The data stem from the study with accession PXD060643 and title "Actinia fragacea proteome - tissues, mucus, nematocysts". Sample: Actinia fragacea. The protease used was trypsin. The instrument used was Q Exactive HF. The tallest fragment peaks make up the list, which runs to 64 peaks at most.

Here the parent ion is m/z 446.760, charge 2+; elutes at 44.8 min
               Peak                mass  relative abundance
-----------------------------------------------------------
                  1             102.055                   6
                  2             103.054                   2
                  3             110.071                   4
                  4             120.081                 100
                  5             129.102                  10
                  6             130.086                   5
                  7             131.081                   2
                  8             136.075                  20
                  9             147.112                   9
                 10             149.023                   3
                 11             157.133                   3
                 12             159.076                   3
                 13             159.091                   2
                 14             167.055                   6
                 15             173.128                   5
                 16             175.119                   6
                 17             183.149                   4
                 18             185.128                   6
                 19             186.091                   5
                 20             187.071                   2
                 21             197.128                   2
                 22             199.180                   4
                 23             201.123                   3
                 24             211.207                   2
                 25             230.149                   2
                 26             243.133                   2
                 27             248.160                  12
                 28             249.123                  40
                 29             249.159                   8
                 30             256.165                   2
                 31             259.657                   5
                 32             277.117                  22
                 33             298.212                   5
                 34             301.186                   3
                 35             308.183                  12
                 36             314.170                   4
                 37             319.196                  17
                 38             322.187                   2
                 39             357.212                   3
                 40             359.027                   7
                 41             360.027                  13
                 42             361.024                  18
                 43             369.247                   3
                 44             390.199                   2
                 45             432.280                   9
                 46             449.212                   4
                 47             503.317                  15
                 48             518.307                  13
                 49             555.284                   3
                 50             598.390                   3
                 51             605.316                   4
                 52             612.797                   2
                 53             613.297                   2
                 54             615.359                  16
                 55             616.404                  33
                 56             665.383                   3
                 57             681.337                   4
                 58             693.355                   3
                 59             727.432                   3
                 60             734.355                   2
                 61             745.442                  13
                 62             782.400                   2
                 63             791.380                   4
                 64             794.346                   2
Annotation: 147.112 is y1 +K; 248.160 is y2 +T; 319.196 is y3 +A; 432.280 is y4 +I; 503.317 is y5 +A; 616.404 is y6 +L; 745.442 is y7 +E; 277.117 is b2 +FE; 390.199 is b3 +L; 129.102 is y1-H2O; 130.086 is y1-NH3; 230.149 is y2-H2O; 301.186 is y3-H2O; 598.390 is y6-H2O; 727.432 is y7-H2O; 249.123 is a2; 157.133 is int LA-CO; 185.128 is int LA; 243.133 is int EL; 256.165 is int AIA; 298.212 is int LAI; 314.170 is int ELA; 357.212 is int AIAT; 369.247 is int LAIA; 102.055 is E immonium; 120.081 is F immonium
Proposed peptides:
1. FELAIATK, 99%
Formula: C42H69N9O12
Backbone bonds with an ion: 7 of 7
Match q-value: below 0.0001
Protein: Proteasome subunit beta (LOC116306406, A0A6P8J431)
Protein positions: 230-237